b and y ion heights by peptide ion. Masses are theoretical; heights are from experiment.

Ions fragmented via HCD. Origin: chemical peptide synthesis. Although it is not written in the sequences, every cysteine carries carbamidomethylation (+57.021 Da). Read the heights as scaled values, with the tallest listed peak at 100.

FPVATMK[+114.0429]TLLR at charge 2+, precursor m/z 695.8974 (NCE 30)
175.119	16	y1
245.128	43	b2
288.203	8	y2
344.197	18	b3
401.287	4	y3
415.234	17	b4
438.260	3	y6(2+)
488.784	5	y7(2+)
502.335	13	y4
516.282	3	b5
524.303	3	y8(2+)
573.837	6	y9(2+)
622.363	76	y10(2+)
647.322	2	b6
744.473	19	y5
875.513	28	y6
889.460	3	b7
976.561	70	y7
1047.598	100	y8
1146.666	54	y9
1216.676	2	b10
1243.719	6	y10

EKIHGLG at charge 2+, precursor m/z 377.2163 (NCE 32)
189.123	44	y2
246.145	50	y3
258.145	6	b2
312.695	13	y6(2+)
339.700	13	b6(2+)
371.229	12	b3
383.204	100	y4
496.288	37	y5
508.288	10	b4
565.309	23	b5
624.383	15	y6

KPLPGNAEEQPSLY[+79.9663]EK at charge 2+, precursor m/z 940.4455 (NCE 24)
147.113	5	y1
226.155	29	b2
276.155	18	y2
339.239	86	b3
519.185	49	y3
607.356	5	b6
632.269	6	y4
678.393	6	b7
719.301	3	y5
771.330	45	y13(2+)
802.871	14	b14(2+)
807.436	18	b8
816.354	85	y6
827.872	100	y14(2+)
867.393	30	b15(2+)
876.398	46	y15(2+)
936.479	39	b9
944.412	7	y7
1064.537	81	b10
1073.455	5	y8
1202.498	4	y9
1273.535	11	y10
1361.706	28	b13
1444.599	4	y12
1541.652	73	y13
1604.736	4	b14
1654.736	12	y14
1733.778	4	b15

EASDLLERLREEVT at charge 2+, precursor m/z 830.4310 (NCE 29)
120.066	2	y1
201.087	5	b2
219.134	4	y2
403.146	5	b4
451.756	14	y7(2+)
516.230	4	b5
572.820	3	y9(2+)
592.325	12	b10(2+)
629.362	100	y10(2+)
633.320	4	y5
656.846	14	b11(2+)
686.875	4	y11(2+)
721.368	47	b12(2+)
730.391	7	y12(2+)
746.404	6	y6
758.357	2	b7
765.910	29	y13(2+)
770.902	31	b13(2+)
902.505	4	y7
914.458	3	b8

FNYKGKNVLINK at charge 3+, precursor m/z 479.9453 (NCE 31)
131.081	4	y2(2+)
147.113	100	y1
244.166	5	y4(2+)
261.156	73	y2
262.119	53	b2
293.700	4	y5(2+)
369.700	3	b6(2+)
374.240	43	y3
425.182	7	b3
426.722	15	b7(2+)
443.279	10	y8(2+)
476.256	13	b8(2+)
487.324	68	y4
507.327	33	y9(2+)
532.798	10	b9(2+)
553.277	3	b4
586.392	24	y5
588.859	81	y10(2+)
610.298	4	b5
645.880	76	y11(2+)
700.435	23	y6
738.393	7	b6
828.530	3	y7
852.436	4	b7
885.552	27	y8

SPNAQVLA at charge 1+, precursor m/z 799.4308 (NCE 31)
185.092	17	b2
299.135	24	b3
370.172	65	b4
498.231	100	b5
597.299	72	b6
710.383	11	b7

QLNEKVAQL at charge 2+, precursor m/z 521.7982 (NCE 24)
132.102	59	y1
242.150	74	b2
260.160	46	y2
331.198	22	y3
356.193	6	b3
392.222	14	b7(2+)
401.227	15	y7(2+)
456.251	57	b8(2+)
457.769	5	y8(2+)
485.235	8	b4
558.361	30	y5
613.330	4	b5
687.404	20	y6
712.399	12	b6
783.436	32	b7
801.446	100	y7
911.495	13	b8
914.531	9	y8

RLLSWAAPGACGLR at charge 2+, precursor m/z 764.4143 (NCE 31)
175.119	100	y1
270.192	8	b2
288.203	4	y2
345.224	12	y3
383.277	8	b3
470.309	12	b4
505.255	12	y4
573.280	4	y11(2+)
633.314	8	y6
656.388	17	b5
727.425	33	b6
730.366	58	y7
798.462	100	b7
801.404	29	y8
872.441	38	y9
952.536	8	b9
1023.573	17	b10
1058.520	21	y10
1145.552	25	y11
1183.604	8	b11
1240.625	17	b12
1258.636	21	y12
1353.710	25	b13
1371.720	38	y13

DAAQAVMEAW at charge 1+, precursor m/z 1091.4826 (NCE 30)
187.071	11	b2
205.097	12	y1
258.108	25	b3
276.134	8	y2
386.167	35	b4
457.204	100	b5
536.217	3	y4
556.273	44	b6
687.313	10	b7
816.356	7	b8
887.393	3	b9

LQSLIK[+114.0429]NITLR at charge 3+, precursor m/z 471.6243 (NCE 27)
175.119	18	y1
242.150	49	b2
288.203	10	y2
329.182	14	b3
389.251	100	y3
429.761	29	y6(2+)
442.266	12	b4
486.303	43	y7(2+)
502.335	35	y4
542.846	8	y8(2+)
555.350	15	b5
586.362	40	y9(2+)
616.378	81	y5
650.391	10	y10(2+)
797.488	7	b6
858.516	43	y6
911.531	6	b7
971.600	14	y7

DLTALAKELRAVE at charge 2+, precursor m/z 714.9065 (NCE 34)
148.060	9	y1
229.118	68	b2
247.129	5	y2
330.166	67	b3
357.213	5	b7(2+)
401.203	67	b4
422.748	11	y7(2+)
458.267	13	y8(2+)
474.267	15	y4
514.287	24	b5
514.809	27	y9(2+)
550.327	44	y10(2+)
556.327	20	b10(2+)
585.324	10	b6
587.351	43	y5
591.846	24	b11(2+)
600.851	70	y11(2+)
641.380	22	b12(2+)
657.393	18	y12(2+)
716.394	49	y6
842.462	6	b8
844.489	62	y7
915.526	100	y8
1028.610	41	y9
1099.647	26	y10
1200.695	11	y11